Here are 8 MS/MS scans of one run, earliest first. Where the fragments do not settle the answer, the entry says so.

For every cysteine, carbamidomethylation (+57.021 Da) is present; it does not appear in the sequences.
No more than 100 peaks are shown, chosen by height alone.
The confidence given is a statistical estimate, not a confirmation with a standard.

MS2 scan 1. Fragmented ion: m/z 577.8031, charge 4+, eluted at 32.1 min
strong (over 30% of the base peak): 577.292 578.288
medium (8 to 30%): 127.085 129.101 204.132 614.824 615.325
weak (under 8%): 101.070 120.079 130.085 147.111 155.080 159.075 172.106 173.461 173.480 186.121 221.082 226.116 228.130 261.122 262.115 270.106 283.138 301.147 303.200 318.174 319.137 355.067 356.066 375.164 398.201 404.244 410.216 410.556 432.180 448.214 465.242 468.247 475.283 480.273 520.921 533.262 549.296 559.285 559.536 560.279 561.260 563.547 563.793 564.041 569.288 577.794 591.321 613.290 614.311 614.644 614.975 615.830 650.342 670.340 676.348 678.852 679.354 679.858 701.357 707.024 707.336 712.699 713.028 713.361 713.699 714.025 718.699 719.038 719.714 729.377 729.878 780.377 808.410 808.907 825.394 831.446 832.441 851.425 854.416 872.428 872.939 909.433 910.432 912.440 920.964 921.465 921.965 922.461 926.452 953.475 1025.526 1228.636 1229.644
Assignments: 101.07 is immonium Q, 127.09 is a2, 129.10 is y1-18, 130.09 is y1-17, 147.11 is y1, 155.08 is b2, 186.12 is y2-18, 204.13 is y2, 226.12 is b5-17^2, 270.11 is int. PGD, 283.14 is b3, 301.15 is int. GDK, 303.20 is y3, 398.20 is int. PGDK, 404.24 is y4, 410.22 is y13^3, 468.25 is b5, 475.28 is y5, 480.27 is y10^2, 577.79 is precursor^4, 614.31 is y21^3, 614.64 is y21^3 iso1, 614.82 is y13^2, 614.98 is y21^3 iso2, 615.33 is y13^2 iso1, 615.83 is y13^2 iso2, 650.34 is y14^2, 670.34 is y15-17^2, 678.85 is y15^2, 679.35 is y15^2 iso1, 679.86 is y15^2 iso2, 718.70 is y24^3, 719.04 is y24^3 iso1, 729.38 is y16^2, 729.88 is y16^2 iso1, 808.41 is y18^2, 808.91 is y18^2 iso1, 825.39 is b19^2, 831.45 is y9, 851.43 is b10, 872.43 is y20^2, 912.44 is y21-17^2, 920.96 is y21^2, 921.47 is y21^2 iso1, 921.97 is y21^2 iso2, 922.46 is y21^2 iso3, 1228.64 is y13, 1229.64 is y13 iso1
Rank 1: GPQGKPGAGTTGAPGDKGDAIATVGK (almost certain)
Theoretical neutral mass: 2307.1819 Da
Mass error: +0.6 ppm
Matched intensity: 43%
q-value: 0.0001

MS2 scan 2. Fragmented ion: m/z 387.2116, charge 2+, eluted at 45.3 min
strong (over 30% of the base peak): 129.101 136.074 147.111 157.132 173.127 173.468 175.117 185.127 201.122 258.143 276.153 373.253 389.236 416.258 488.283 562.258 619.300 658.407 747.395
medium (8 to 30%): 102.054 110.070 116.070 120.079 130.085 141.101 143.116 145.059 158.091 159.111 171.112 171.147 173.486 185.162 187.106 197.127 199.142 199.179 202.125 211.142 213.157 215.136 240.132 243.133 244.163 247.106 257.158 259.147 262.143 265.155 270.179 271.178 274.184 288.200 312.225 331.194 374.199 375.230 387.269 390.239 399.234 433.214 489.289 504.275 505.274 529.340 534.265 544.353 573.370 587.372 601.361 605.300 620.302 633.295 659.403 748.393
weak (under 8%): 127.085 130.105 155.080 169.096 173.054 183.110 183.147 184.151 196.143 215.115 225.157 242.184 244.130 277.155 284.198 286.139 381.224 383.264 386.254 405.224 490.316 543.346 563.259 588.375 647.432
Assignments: 145.06 is a2, 158.09 is y1-17, 173.05 is b2, 175.12 is y1, 257.16 is y2-17, 258.14 is a3, 259.15 is a3 iso1, 274.18 is y2, 286.14 is b3, 373.25 is y3, 488.28 is y4, 489.29 is y4 iso1, 601.36 is y5
Rank 1: DGLDVVR (highly likely)
Theoretical neutral mass: 772.4079 Da
Mass error: +0.9 ppm
Matched intensity: 20%
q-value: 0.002
Looks chimeric with: LAVVLEK (2+), giving 147.11 is y1, 185.13 is b2, 276.15 is y2, 383.26 is b4, 389.24 is y3, 587.37 is y5, 658.41 is y6

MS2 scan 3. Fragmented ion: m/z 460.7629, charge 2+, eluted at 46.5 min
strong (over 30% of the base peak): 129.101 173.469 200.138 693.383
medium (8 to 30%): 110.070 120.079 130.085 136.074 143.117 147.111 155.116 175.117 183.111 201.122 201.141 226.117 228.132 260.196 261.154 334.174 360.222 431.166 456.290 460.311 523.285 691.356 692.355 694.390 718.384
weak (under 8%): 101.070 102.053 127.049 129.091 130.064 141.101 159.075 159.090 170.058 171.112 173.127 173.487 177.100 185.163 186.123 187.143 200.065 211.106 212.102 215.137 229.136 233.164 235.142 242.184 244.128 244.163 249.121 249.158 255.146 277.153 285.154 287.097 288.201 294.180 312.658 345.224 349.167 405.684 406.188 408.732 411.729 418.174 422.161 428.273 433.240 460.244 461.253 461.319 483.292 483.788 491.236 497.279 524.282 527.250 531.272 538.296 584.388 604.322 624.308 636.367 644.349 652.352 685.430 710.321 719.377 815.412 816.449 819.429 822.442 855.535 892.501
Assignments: 129.10 is y1-18, 130.09 is y1-17, 136.07 is immonium Y, 147.11 is y1, 200.14 is a2, 201.14 is a2 iso1, 211.11 is b2-17, 228.13 is b2, 229.14 is b2 iso1, 244.13 is y2-17, 261.15 is y2, 285.15 is b3, 334.17 is int. GIY, 360.22 is y3, 433.24 is int. GIYV, 523.29 is y4, 636.37 is y5, 693.38 is y6, 694.39 is y6 iso1
Rank 1: NLGIYVNK (almost certain)
Theoretical neutral mass: 919.5127 Da
Mass error: -1.6 ppm
Matched intensity: 40%
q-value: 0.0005

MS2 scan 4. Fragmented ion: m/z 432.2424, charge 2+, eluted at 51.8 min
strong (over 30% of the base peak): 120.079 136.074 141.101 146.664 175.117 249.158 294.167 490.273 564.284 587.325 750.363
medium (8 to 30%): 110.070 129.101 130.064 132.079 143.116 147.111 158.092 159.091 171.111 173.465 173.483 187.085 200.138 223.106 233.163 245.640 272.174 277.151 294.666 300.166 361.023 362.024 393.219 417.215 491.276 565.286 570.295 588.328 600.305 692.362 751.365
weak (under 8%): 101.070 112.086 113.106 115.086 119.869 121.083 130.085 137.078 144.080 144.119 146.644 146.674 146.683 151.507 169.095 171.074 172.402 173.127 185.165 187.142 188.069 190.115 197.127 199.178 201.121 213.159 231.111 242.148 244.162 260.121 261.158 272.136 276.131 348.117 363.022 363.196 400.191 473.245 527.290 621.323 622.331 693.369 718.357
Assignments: 112.09 is immonium R-17, 120.08 is immonium F, 121.08 is immonium F iso1, 136.07 is immonium Y, 137.08 is immonium Y iso1, 158.09 is y1-17, 175.12 is y1, 245.64 is y4^2, 249.16 is a2, 277.15 is b2, 294.17 is y5^2, 294.67 is y5^2 iso1, 393.22 is y3, 473.25 is y4-17, 490.27 is y4, 491.28 is y4 iso1, 570.30 is y5-17, 587.33 is y5, 588.33 is y5 iso1
Rank 1: LYPPAFR (more likely than not)

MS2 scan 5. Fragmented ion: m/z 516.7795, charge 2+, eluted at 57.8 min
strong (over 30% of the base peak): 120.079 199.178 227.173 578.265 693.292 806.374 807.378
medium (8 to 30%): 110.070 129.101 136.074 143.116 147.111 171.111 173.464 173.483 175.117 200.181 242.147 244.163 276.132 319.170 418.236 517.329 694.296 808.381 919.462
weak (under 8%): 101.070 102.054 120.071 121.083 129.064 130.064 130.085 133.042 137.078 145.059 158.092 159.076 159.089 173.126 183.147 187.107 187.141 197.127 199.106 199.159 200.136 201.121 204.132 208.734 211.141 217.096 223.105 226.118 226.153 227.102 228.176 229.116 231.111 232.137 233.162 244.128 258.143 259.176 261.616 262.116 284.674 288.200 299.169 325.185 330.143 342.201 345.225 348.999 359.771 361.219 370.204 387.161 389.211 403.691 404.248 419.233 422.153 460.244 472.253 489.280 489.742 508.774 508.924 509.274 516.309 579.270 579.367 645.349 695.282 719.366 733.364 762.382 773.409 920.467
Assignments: 133.04 is immonium C(cam), 145.06 is int. SG, 158.09 is y1-17, 175.12 is y1, 187.11 is int. VS, 199.18 is a2, 200.18 is a2 iso1, 201.12 is int. LD-28, 226.12 is int. VSG-18, 227.17 is b2, 228.18 is b2 iso1, 229.12 is int. LD, 232.14 is y2, 244.13 is int. VSG, 319.17 is y3, 342.20 is int. LLD, 403.69 is y7^2, 418.24 is y4, 578.27 is y5, 579.27 is y5 iso1, 693.29 is y6, 694.30 is y6 iso1, 806.37 is y7, 807.38 is y7 iso1, 808.38 is y7 iso2, 919.46 is y8, 920.47 is y8 iso1
Rank 1: LLLDCVSGR (highly likely) / LILDCVSGR (less likely)
Theoretical neutral mass: 1031.5434 Da
Mass error: +1.0 ppm
Matched intensity: 48%
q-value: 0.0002

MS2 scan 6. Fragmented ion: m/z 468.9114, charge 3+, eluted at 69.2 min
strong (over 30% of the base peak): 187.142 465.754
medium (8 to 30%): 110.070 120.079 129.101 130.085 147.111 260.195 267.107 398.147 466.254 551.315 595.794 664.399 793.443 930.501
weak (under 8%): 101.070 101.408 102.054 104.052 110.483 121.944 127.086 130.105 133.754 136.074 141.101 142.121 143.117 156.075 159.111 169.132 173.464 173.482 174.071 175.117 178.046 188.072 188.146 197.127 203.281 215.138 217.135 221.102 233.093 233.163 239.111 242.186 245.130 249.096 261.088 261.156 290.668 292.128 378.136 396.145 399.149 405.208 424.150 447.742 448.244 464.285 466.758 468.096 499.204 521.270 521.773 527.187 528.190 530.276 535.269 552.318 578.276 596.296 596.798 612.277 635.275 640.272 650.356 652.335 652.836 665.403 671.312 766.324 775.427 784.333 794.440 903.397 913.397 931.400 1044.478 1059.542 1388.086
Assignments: 102.05 is immonium E, 104.05 is immonium M, 110.07 is immonium H, 120.08 is immonium F, 129.10 is y1-18, 130.09 is y1-17, 130.11 is y1-18 iso1, 147.11 is y1, 187.14 is a2, 188.15 is a2 iso1, 197.13 is b2-18, 215.14 is b2, 217.14 is int. LM-28, 233.09 is int. ME-28, 233.16 is int. FL-28, 239.11 is int. EH-28, 242.19 is y2-18, 245.13 is int. LM, 249.10 is int. EH-18, 260.20 is y2, 261.09 is int. ME, 261.16 is int. FL, 267.11 is int. EH, 292.13 is int. SGF, 398.15 is int. MEH, 399.15 is int. MEH iso1, 405.21 is int. LSGF, 464.29 is y4, 465.75 is y8^2, 466.25 is y8^2 iso1, 466.76 is y8^2 iso2, 521.27 is y9-18^2, 521.77 is y9-18^2 iso1, 527.19 is int. MEHE, 528.19 is int. MEHE iso1, 530.28 is y9^2, 551.32 is y5, 552.32 is y5 iso1, 595.79 is y10^2, 596.30 is y10^2 iso1, 596.80 is y10^2 iso2, 612.28 is b5, 652.34 is y11^2, 652.84 is y11^2 iso1, 664.40 is y6, 665.40 is y6 iso1, 775.43 is y7-18, 793.44 is y7, 794.44 is y7 iso1, 930.50 is y8, 1059.54 is y9
Rank 1: TLMEHELSGFLK (almost certain)
Theoretical neutral mass: 1403.7119 Da
Mass error: +0.3 ppm
Matched intensity: 80%
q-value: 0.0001
From protein: Protein S100 (H4Q32_006418, A0ABQ8LQZ5)
Taxon: Labeo rohita

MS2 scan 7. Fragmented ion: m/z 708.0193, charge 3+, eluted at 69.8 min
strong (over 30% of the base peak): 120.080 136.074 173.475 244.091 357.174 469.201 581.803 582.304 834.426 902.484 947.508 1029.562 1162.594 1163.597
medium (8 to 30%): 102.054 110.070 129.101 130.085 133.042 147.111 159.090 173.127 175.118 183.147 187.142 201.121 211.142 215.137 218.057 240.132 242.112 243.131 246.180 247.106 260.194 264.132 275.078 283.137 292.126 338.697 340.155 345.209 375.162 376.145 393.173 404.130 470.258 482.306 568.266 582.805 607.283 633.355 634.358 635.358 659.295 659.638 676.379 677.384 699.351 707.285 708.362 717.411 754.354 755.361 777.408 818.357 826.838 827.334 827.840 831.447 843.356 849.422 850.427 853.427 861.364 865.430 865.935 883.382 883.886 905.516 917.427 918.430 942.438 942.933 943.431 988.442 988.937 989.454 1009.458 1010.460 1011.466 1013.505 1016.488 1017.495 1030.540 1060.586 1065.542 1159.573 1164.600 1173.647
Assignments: 102.05 is immonium E, 110.07 is immonium H, 120.08 is immonium F, 129.10 is y1-18, 130.09 is y1-17, 133.04 is immonium C(cam), 136.07 is immonium Y, 147.11 is y1, 173.13 is y3^2, 246.18 is y2, 264.13 is a2, 283.14 is int. PGQ, 292.13 is b2, 375.16 is b3-18, 376.15 is b3-17, 393.17 is b3, 469.20 is int. PGQGE, 482.31 is y4, 568.27 is int. PGQGEV, 581.80 is y9^2, 582.30 is y9^2 iso1, 582.81 is y9^2 iso2, 818.36 is int. PCYFIH, 843.36 is b8-18, 861.36 is b8, 865.43 is y15^2, 865.94 is y15^2 iso1, 905.52 is y7, 1065.54 is y8, 1162.59 is y9, 1163.60 is y9 iso1, 1164.60 is y9 iso2
Rank 1: QYTPGQGEVPCYFIHVVK (almost certain)
Theoretical neutral mass: 2121.0353 Da
Mass error: +0.3 ppm
Matched intensity: 37%
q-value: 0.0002
Looks chimeric with: DQLLLGPTYATPK (2+), giving 244.09 is b2, 345.21 is y3, 357.17 is b3, 470.26 is b4, 777.41 is y7, 834.43 is y8, 947.51 is y9

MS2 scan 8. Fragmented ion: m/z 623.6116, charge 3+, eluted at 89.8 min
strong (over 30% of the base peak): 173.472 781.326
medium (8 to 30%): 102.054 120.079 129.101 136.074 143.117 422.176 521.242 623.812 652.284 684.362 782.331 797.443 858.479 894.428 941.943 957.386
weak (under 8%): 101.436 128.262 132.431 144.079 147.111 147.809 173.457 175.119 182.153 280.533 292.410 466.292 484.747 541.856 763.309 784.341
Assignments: 102.05 is immonium E, 143.12 is a2, 175.12 is y1, 422.18 is y3, 521.24 is y4, 652.28 is y5, 763.31 is y6-18, 781.33 is y6, 782.33 is y6 iso1, 894.43 is y7, 957.39 is b9-18
Rank 1: GLGTDEECLIEMVCSR (highly likely)
Theoretical neutral mass: 1867.8114 Da
Mass error: +0.8 ppm
Matched intensity: 40%
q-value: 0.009
From protein: Annexin (ROHU_034122, A0A498L6W7)
Taxon: Labeo rohita

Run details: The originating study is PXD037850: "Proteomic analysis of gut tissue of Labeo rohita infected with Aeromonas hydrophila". The biological material was derived from Labeo rohita. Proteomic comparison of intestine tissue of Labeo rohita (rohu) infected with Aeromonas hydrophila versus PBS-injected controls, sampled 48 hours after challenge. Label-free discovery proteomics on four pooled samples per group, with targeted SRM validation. The sample: material: intestine tissue; treatment: vehicle (PBS injection); time: 48 hours post infection. Peptides were produced with trypsin as the protease. Data were collected with HCD fragmentation on Orbitrap Fusion.